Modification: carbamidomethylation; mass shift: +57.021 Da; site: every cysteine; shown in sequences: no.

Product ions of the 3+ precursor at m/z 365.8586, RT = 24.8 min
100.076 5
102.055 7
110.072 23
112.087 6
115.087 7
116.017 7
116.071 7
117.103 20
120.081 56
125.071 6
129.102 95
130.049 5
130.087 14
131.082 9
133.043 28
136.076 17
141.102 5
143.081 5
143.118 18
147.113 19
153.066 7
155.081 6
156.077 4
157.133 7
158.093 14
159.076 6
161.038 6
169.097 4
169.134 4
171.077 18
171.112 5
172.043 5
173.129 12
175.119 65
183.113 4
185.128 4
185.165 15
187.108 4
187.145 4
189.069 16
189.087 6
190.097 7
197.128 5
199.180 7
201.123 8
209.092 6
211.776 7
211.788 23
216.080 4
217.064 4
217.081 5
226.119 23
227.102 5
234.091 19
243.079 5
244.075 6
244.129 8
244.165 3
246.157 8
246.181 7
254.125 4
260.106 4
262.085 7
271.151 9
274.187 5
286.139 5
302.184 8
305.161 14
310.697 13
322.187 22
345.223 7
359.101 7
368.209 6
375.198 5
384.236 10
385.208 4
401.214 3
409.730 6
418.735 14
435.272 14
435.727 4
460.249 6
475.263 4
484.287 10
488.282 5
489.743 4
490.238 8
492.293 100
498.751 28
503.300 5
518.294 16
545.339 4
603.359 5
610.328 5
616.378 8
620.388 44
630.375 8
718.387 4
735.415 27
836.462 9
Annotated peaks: {"y(1) +K": 147.113, "y(7)": 836.462, "y(7)^2": 418.735, "y(8)^2 +C": 498.751, "b(2) +VC": 260.106, "b(4)^2 +AR": 244.129, "y(1)-18": 129.102, "y(1)-17": 130.087, "y(7)-18^2": 409.730, "y(8)-18^2": 489.743, "y(8)-17^2": 490.238, "Imm-E": 102.055, "Imm-R-17": 112.087, "Imm-C(cam)": 133.043, "Imm-Y": 136.076}
Potential peptides:
  VCARYVAEK, 90%
Chemical formula: C47H78N14O14S
Bonds covered: 4 of 8
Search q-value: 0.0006
Precursor neutral mass: 1094.554 Da
Stretches of unproven order: A3-R4, Y5-E8
Apparently also in the isolation window: NRIPELEAR [z=3] - y(1) 175.119, y(2) 246.157, b(2) 271.151, y(3) 375.198, b(3) 384.236, y(4) 488.282, b(5) 610.328

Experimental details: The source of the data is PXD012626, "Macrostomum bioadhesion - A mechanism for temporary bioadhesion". Taxonomy: Macrostomum lignano. Experimental condition: strain: DV1. The proteins had been digested by trypsin. Instrument: Q Exactive; fragmentation: HCD.